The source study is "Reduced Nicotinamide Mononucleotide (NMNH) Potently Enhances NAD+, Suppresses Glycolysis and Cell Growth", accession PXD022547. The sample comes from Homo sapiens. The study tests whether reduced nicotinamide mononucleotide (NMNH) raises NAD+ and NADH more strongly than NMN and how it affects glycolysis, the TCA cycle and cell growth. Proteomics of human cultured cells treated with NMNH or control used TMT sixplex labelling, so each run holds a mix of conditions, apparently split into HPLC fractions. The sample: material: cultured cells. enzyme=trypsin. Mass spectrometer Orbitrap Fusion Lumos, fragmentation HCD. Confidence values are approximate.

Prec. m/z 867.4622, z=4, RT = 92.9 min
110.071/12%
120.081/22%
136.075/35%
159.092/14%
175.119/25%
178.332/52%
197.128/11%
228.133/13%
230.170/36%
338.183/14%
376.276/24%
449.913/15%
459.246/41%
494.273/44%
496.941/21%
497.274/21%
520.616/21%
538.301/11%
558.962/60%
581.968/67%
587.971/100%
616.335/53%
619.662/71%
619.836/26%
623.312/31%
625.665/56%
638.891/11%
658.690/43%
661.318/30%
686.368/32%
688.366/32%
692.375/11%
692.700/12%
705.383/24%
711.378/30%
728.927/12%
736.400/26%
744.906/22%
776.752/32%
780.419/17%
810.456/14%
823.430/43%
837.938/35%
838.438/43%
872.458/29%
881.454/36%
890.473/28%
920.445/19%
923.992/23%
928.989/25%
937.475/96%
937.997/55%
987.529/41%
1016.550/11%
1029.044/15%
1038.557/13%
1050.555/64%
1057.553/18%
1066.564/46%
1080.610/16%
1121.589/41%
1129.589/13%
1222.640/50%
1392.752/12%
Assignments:
imm H 110.07
imm Y 136.08
y1 175.12
internal-LN 228.13
whole tag 230.17
y2 338.18
b8³⁺ 459.25
y4 494.27
b9³⁺ 496.94
b9³⁺ isotope 497.27
b10³⁺ 520.62
b6²⁺ 538.30
b11³⁺ 558.96
b12³⁺ 587.97
b7²⁺ 619.84
y5 623.31
b13³⁺ 625.67
b14³⁺ 658.69
b4 661.32
b8²⁺ 688.37
b15³⁺ 692.38
b16³⁺ 711.38
y6 736.40
b9²⁺ 744.91
b10²⁺ 780.42
y7 823.43
b11²⁺ 837.94
b11²⁺ isotope 838.44
b12-H2O²⁺ 872.46
b12²⁺ 881.45
y8-NH3 920.45
b13-H2O²⁺ 928.99
y8 937.48
b13²⁺ 938.00
b14²⁺ 987.53
b15-H2O²⁺ 1029.04
y9 1050.56
b16-H2O²⁺ 1057.55
b16²⁺ 1066.56
y10 1121.59
y11 1222.64
y13 1392.75
Interpretation: [TMT6plex]-AMNDGK[TMT6plex]YHLADSLVTGITALNSIEGVYR
Conf.: 0.99
Also possible: none found
Precursor error: -3.9 ppm | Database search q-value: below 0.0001 | Protein match: Anaphase-promoting complex subunit 5 (ANAPC5, Q9UJX4) | Residues: 519-546 | Organism: Homo sapiens | Residues the ladder does not order: A1-D4, G5-K6, G25-V26